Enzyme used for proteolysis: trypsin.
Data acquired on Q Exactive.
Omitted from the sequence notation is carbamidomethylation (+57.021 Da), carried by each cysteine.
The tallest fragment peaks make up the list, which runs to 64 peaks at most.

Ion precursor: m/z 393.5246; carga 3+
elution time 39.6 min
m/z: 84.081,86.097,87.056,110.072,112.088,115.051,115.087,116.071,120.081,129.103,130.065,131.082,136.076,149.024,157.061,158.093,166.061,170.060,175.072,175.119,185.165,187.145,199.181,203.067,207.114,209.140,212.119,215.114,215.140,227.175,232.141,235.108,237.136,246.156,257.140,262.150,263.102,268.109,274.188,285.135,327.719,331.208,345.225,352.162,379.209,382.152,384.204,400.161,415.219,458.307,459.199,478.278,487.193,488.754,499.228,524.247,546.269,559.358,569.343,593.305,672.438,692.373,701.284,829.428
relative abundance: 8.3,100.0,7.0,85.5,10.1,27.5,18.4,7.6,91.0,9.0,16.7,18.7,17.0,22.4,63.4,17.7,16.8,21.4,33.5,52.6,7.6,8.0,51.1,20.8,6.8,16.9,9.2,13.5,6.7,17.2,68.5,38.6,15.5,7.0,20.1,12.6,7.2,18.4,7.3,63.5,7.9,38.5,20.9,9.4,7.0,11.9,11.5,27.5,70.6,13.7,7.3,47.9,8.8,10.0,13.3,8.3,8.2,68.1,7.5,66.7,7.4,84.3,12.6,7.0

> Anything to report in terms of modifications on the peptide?
No.

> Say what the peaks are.
Imm-F at 120.081; Imm-H at 110.072; y6 at 692.373; y7^2+ at 415.219; y2 at 232.141; y5 at 593.305; FH internal at 285.135; y1 at 175.119; y4 at 478.278; DF-CO internal at 235.108; y3 at 331.208; a2 at 175.072; DFH internal at 400.161; b2 at 203.067; FH-CO internal at 257.140; y1-NH3 at 158.093; HV-CO internal at 209.140; HV internal at 237.136; y2-NH3 at 215.114; DFHV internal at 499.228; b6 at 701.284; FHV internal at 384.204; Imm-R-NH3 at 112.088; y8^2+ at 488.754; HVD internal at 352.162; b4 at 487.193; y9^2+ at 546.269; a4 at 459.199; DF internal at 263.102; y7 at 829.428

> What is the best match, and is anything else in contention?
#1 SDFHVDFVGR: firm, 99%